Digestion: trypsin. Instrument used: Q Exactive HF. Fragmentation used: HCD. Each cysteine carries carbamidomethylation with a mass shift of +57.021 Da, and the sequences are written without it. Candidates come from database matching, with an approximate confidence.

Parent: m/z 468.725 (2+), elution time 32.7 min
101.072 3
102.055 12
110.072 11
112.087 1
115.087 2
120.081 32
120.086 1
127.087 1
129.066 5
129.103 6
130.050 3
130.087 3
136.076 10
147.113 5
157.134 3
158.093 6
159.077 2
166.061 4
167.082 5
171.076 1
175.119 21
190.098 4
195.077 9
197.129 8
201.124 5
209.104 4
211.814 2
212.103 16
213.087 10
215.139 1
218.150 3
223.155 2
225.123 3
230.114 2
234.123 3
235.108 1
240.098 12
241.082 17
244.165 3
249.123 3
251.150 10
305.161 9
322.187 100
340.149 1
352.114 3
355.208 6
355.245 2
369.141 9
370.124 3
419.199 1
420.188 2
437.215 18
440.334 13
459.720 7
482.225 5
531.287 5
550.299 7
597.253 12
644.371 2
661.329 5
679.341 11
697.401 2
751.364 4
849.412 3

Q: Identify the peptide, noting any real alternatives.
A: {"QEELDFR": "99%"}

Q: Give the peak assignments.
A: [(101.072, "a1"), (102.055, "imm E"), (112.087, "imm R-17"), (120.081, "imm F"), (158.093, "y1-17"), (175.119, "y1"), (230.114, "a2"), (240.098, "b2-18"), (241.082, "b2-17"), (305.161, "y2-17"), (322.187, "y2"), (369.141, "b3-18"), (370.124, "b3-17"), (420.188, "y3-17"), (437.215, "y3"), (459.720, "parent-18(2+)"), (482.225, "b4-18"), (550.299, "y4"), (597.253, "b5-18"), (661.329, "y5-18"), (679.341, "y5")]

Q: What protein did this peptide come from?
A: Lamin-B2 (LMNB2, Q03252), residues 216 to 222.